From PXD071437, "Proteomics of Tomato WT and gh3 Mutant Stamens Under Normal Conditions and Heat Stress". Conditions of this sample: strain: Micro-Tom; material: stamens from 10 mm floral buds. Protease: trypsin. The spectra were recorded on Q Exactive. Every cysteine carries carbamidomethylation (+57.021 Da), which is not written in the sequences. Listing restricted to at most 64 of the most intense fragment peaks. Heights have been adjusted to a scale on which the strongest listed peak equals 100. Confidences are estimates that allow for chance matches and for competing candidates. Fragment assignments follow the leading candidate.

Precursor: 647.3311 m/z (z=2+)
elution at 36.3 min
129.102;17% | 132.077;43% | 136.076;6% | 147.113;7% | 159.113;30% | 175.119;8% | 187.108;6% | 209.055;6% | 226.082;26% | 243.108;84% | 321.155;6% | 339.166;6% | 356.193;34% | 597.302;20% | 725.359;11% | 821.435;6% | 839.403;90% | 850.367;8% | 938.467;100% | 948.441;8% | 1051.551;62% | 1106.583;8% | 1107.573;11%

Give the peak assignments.
ion	m/z
y8	938.467
y7	839.403
b2	243.108
y9	1051.551
b3	356.193
b2-NH3	226.082
y5	597.302
y6	725.359
y1	175.119
b3-NH3	339.166
imm Y	136.076

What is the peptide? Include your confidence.
1. NQLVNQSTYAR (prob. 99%)